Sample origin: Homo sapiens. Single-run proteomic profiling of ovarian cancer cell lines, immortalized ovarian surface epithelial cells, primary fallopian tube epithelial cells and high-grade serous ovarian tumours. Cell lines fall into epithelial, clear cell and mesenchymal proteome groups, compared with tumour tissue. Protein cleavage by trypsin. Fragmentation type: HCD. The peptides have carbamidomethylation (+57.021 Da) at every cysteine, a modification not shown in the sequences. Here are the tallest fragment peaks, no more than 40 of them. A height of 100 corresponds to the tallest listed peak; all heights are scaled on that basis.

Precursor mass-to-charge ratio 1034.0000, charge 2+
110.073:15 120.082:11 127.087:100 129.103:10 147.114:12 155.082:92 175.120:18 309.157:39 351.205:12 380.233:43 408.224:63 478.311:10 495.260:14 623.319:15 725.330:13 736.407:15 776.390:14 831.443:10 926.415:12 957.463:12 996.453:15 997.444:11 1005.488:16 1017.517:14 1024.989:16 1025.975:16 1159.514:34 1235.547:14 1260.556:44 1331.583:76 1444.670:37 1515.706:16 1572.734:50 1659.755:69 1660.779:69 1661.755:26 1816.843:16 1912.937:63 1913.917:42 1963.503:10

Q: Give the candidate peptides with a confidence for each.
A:
- GPPGVSGALATYAAENSDSFR - firm, 99%

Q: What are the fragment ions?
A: [(175.120, "y1+"), (725.330, "y6+"), (996.453, "y9+"), (1159.514, "y10+"), (1260.556, "y11+"), (1331.583, "y12+"), (1444.670, "y13+"), (1515.706, "y14+"), (1572.734, "y15+"), (1659.755, "y16+"), (1912.937, "y19+"), (1005.488, "y20++"), (155.082, "b2+"), (309.157, "b4+"), (408.224, "b5+"), (495.260, "b6+"), (623.319, "b8+"), (736.407, "b9+"), (127.087, "a2+"), (380.233, "a5+"), (1024.989, "prec-H2O++"), (351.205, "int. PPGV"), (120.082, "immonium F")]

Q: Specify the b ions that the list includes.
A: b2, b4, b5, b6, b8 and b9.

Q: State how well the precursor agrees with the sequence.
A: The calculated m/z equals 1033.9925; accordingly, the error equals +7.2 ppm.

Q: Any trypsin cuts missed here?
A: No missed sites.

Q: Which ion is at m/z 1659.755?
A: Assignment for m/z 1659.755: y16+, i.e. the last 16 residues (SGALATYAAENSDSFR), charge 1+.